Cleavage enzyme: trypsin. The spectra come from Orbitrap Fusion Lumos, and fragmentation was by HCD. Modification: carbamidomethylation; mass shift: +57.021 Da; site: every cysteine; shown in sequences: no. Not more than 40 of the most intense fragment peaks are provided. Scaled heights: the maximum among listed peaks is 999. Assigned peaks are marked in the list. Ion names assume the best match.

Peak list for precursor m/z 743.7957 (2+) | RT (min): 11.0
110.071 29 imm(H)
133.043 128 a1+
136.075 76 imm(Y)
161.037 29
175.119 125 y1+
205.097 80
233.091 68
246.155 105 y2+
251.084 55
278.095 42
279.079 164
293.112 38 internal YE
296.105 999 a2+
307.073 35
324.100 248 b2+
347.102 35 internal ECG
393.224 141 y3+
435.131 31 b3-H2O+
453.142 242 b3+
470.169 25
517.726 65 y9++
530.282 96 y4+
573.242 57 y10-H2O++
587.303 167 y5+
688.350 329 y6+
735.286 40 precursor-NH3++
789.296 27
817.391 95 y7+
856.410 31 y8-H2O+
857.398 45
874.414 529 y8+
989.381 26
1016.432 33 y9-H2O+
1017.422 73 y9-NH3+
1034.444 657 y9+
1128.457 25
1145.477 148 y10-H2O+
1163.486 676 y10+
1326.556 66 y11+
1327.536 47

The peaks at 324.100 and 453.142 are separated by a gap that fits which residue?
The spacing of 129.042 matches glutamate (E), whose residue mass is 129.043.

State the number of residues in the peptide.
It has 12 residues.

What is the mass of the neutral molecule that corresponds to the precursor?
In daltons, 1485.577, from (m/z − 1.00728) × 2.

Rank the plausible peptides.
CYECGETGHFAR
P(correct): 0.99

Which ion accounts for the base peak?
m/z 296.105 is identified as a2+, representing the first 2 residues (CY), charge 1+, minus CO.